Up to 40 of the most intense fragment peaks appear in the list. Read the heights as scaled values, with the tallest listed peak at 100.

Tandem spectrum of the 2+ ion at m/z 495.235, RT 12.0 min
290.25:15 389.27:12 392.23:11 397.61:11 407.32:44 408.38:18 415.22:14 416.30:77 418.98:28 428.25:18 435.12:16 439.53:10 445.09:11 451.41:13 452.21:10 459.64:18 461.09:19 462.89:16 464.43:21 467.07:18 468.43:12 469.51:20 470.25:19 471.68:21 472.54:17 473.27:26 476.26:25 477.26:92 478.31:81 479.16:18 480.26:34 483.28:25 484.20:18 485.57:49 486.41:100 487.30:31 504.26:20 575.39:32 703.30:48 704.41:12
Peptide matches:
1) SAQQADVDR (very high)
Modified residues: none
Formula: C38H64N14O17
Share of listed intensity explained: 30%
Backbone bonds with an ion: 6 of 8
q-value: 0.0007
Order not shown by the fragments: S1-A2, D8-R9
Annotated peaks:
290.25	y2
389.27	y3
504.26	y4
575.39	y5
703.30	y6
416.30	y7²⁺
415.22	b4
486.41	prec-H2O²⁺
704.41	y6 iso1

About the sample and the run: The sample was sourced from Clostridioides difficile 050-P50-2011. Experimental condition: material: cells (cytoplasmic proteome); genotype: wild type; treatment: high iron; dose: 15 µM iron; time: exponential growth phase; medium: Clostridium difficile minimal medium (CDMM). The digesting enzyme was trypsin. The instrument in this experiment was LTQ Orbitrap Elite; ions were fragmented by CID. Fragments were measured at unit resolution, so match them within 0.5 m/z.